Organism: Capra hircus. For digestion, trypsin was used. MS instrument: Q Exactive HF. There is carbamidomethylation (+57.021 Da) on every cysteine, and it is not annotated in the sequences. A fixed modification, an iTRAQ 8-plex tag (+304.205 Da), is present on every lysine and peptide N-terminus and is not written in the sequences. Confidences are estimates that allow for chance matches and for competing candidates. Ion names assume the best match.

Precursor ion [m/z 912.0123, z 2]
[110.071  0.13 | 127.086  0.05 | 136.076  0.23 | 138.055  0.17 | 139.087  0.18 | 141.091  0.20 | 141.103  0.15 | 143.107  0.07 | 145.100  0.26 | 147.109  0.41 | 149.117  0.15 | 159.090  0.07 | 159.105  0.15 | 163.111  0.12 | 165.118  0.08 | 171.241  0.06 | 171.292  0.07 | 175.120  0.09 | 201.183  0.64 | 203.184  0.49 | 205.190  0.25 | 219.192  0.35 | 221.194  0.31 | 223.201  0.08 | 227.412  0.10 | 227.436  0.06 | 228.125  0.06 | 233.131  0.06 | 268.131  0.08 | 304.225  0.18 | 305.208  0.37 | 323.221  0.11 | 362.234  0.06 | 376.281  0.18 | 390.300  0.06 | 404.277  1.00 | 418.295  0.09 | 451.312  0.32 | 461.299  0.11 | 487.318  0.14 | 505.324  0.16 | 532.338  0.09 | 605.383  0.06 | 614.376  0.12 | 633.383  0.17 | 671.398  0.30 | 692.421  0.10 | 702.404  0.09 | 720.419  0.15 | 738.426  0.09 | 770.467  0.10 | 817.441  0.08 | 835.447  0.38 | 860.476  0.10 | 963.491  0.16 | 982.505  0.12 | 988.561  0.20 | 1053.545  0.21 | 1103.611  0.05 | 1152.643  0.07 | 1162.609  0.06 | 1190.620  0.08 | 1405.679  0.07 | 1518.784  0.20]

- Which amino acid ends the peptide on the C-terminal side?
  K (lysine).

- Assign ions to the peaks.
  451.312 (y1), 614.376 (y2), 671.398 (y3), 770.467 (y4), 988.561 (y6), 1103.611 (y7), 1190.620 (y8), 404.277 (b1), 505.324 (b2), 633.383 (b3), 720.419 (b4), 835.447 (b5), 982.505 (b6), 1053.545 (b7), 487.318 (b2-H2O), 702.404 (b4-H2O), 817.441 (b5-H2O), 376.281 (a1), 605.383 (a3), 692.421 (a4), 136.076 (imm. Y)

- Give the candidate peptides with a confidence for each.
  * VTQSN(+0.98)FAVGYK	very strong, 99%